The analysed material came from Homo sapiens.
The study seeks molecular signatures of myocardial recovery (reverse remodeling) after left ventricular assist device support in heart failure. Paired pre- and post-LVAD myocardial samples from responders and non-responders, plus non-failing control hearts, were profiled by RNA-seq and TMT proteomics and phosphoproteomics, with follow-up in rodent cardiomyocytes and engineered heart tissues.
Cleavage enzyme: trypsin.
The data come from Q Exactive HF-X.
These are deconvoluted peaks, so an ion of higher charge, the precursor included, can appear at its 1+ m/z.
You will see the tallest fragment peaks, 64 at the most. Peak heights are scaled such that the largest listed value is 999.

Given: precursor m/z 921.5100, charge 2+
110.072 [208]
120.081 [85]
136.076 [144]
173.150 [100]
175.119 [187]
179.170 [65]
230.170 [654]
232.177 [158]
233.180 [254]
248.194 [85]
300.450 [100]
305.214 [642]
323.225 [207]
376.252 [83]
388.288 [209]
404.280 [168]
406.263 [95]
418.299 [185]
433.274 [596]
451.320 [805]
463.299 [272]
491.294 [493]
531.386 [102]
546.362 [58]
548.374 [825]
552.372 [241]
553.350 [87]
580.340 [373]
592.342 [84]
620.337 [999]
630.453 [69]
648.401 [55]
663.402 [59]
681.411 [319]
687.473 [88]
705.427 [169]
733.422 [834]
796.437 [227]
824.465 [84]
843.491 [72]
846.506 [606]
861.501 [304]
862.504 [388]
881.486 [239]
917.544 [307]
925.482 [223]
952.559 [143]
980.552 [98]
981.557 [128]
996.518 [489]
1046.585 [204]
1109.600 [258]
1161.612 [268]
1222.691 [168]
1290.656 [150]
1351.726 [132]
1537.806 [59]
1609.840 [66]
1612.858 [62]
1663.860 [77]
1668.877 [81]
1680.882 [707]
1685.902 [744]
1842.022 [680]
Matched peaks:
ion	m/z
y1 +K(tmtpro)	451.320
y2 +T	552.372
y3 +E	681.411
y4 +D	796.437
y5 +E	925.482
y6 +A	996.518
y7 +I	1109.600
y8 +I	1222.691
y9 +E	1351.726
b1 +(tmtpro)-W	491.294
b2 +E	620.337
b3 +I	733.422
b4 +I	846.506
b5 +A	917.544
b6 +E	1046.585
b7 +D	1161.612
b8 +E	1290.656
y3-H2O	663.402
a1	463.299
a2	592.342
a3	705.427
prec	1842.022
intact tag	305.214
Proposed peptide: (tmtpro)-WEIIAEDETK(tmtpro) (99%)
Formula: C71[13C]14H134N14[15N]4O26 | Share of listed intensity explained: 50% | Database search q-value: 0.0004